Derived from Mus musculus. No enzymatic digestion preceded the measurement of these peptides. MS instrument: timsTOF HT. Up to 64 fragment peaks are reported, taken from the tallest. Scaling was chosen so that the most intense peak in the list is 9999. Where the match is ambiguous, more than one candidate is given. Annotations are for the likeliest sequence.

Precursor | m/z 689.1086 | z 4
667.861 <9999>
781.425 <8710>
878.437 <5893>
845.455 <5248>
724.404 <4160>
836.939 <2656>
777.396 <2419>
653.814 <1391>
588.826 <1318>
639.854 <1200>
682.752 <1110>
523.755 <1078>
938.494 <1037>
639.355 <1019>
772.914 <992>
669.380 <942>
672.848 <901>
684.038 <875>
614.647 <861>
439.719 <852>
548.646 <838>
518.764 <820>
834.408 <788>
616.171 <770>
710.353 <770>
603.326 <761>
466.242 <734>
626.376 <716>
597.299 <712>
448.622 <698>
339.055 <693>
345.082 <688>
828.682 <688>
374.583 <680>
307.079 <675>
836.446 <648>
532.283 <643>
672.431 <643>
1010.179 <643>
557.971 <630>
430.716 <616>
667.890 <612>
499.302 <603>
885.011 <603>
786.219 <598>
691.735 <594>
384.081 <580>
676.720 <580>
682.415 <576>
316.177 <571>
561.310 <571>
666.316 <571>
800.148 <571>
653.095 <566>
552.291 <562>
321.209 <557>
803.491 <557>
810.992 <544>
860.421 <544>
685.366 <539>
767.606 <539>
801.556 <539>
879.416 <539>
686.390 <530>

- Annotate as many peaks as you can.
  466.24 y_4; 666.32 y_6 +AE; 532.28 y_9^2 +QRL; 588.83 y_10^2 +L; 639.36 y_11^2 +T; 667.86 y_12^2 +G; 724.40 y_13^2 +L; 781.43 y_14^2 +N; 845.46 y_15^2 +Q; 938.49 y_16^2 +W; 561.31 b_5; 777.40 b_7 +SE; 878.44 b_8 +T; 439.72 b_8^2; 653.81 b_11^2 +WQN; 710.35 b_12^2 +L; 772.91 y_14-NH3^2; 836.45 y_15-H2O^2; 860.42 b_8-H2O; 430.72 b_8-H2O^2; 523.76 b_9-H2O^2; 639.85 y_11^2 isotope

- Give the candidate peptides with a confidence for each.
  GIRFSSETWQNLGTLQRLAEAGYR
Assignment confidence: very high, 99%

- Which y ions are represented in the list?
  y4, y6, y9, y10, y11, y12, y13, y14, y15 and y16.